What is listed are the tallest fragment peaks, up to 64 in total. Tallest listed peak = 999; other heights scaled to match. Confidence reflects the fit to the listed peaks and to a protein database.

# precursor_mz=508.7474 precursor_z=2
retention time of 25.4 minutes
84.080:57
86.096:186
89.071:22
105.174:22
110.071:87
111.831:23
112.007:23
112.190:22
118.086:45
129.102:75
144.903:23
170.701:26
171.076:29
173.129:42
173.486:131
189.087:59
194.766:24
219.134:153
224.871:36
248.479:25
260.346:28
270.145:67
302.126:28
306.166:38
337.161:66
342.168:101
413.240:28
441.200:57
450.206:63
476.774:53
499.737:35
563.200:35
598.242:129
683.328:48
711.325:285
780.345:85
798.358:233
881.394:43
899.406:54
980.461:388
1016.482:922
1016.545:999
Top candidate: AQHM(+15.99)NISTV 0.99
PTMs: oxidation on M4
Calculated mass: 1015.4757 Da
Mass error: +4.5 ppm
Protein match: Zinc finger protein 140 (ZNF140, P52738)
Neutral mass: 1015.480 Da
Order taken from the database: A1-H3, M4-N5
Peaks accounted for: L/I immonium at 86.096, H immonium at 110.071, y1+ at 118.086, y2+ at 219.134, y3+ at 306.166, b3+ at 337.161, b8-H2O++ at 441.200, b8++ at 450.206, parent-H2O++ at 499.737, b5+ at 598.242, a6+ at 683.328, b6+ at 711.325, b7-H2O+ at 780.345, b7+ at 798.358, b8-H2O+ at 881.394, b8+ at 899.406, parent+ at 1016.482

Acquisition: This one is from Homo sapiens. Conditions of this sample: run type: fraction series; strain: SK-N-MC expressing HLA-A*02:01; material: cells; health: Ewing sarcoma; treatment: untreated; extract: HLA class I peptides (bb7.2 immunoprecipitation); fraction: 4. No enzymatic digestion preceded the measurement of these peptides. These spectra were measured on Orbitrap Fusion.